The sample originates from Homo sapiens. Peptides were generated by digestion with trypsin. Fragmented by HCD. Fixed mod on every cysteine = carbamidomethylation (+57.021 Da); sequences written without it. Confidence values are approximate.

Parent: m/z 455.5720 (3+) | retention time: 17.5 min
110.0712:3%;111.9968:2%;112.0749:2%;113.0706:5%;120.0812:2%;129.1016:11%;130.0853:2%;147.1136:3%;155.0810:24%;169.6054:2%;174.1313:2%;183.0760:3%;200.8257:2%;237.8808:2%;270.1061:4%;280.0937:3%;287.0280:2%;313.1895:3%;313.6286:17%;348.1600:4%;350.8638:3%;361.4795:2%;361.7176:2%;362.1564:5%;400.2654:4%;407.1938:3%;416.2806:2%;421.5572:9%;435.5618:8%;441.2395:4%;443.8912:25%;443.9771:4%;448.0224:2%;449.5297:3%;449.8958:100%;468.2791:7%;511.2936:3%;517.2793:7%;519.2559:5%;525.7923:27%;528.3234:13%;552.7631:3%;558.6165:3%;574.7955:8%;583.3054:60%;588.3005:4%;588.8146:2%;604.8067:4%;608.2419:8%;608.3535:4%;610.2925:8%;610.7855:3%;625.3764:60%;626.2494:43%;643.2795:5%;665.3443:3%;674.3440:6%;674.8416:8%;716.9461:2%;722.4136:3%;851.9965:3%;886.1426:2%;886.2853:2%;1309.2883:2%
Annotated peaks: 147.1136 is y1 | 400.2654 is y3 | 528.3234 is y4 | 625.3764 is y5 | 313.1895 is y5^2+ | 361.7176 is y6^2+ | 468.2791 is y8^2+ | 525.7923 is y9^2+ | 350.8638 is y9^3+ | 583.3054 is y10^2+ | 129.1016 is y1-H2O | 130.0853 is y1-NH3 | 511.2936 is y4-NH3 | 608.3535 is y5-NH3 | 517.2793 is y9-NH3^2+ | 574.7955 is y10-NH3^2+ | 552.7631 is b9-NH3^2+ | 449.8958 is prec-NH3^3+ | 155.0810 is internal-GP
Ranked matches:
- [+43.0058]-RDDRGPPQRPK, probable
Modified residues: carbamylation on the N-terminus
Calculated monoisotopic mass: 1363.7069 Da
Precursor mass error: -9.3 ppm
Matched intensity: 59%
From protein: Eukaryotic translation initiation factor 4B (EIF4B, P23588)
Position in protein: 323-333
Species: Homo sapiens